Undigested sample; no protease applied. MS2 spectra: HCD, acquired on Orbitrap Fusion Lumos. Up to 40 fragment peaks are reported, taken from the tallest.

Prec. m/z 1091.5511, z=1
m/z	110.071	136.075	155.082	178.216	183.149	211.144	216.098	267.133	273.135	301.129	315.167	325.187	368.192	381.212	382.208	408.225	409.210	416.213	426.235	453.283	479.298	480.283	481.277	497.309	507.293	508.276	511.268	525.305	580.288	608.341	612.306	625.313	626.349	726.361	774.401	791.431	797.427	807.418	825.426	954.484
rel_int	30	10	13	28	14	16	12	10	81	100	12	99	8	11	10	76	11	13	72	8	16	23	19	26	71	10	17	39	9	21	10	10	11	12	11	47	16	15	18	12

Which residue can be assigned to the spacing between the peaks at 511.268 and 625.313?
Here the gap is 114.045, a match for asparagine (N) with its residue mass of 114.043.

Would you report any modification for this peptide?
No.

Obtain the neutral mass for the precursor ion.
In daltons, 1090.544, from (m/z − 1.00728) × 1.

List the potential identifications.
HYPLNTVTF - 0.99

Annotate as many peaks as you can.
[(110.071, "H immonium"), (136.075, "Y immonium"), (267.133, "y2+"), (273.135, "a2+"), (301.129, "b2+"), (315.167, "internal NTV"), (325.187, "internal PLN"), (416.213, "internal NTVT"), (426.235, "internal PLNT"), (511.268, "b4+"), (525.305, "internal PLNTV"), (625.313, "b5+"), (626.349, "internal PLNTVT"), (726.361, "b6+"), (774.401, "y7-NH3+"), (791.431, "y7+"), (797.427, "a7+"), (807.418, "b7-H2O+"), (825.426, "b7+"), (954.484, "y8+")]

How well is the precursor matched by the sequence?
From the calculated m/z, 1091.5520, an error of -0.8 ppm follows.

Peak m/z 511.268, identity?
Assignment for m/z 511.268: b4+, i.e. the first 4 residues (HYPL), charge 1+.

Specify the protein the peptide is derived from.
Tensin-1 (TNS1, Q9HBL0), residues 1764 to 1772.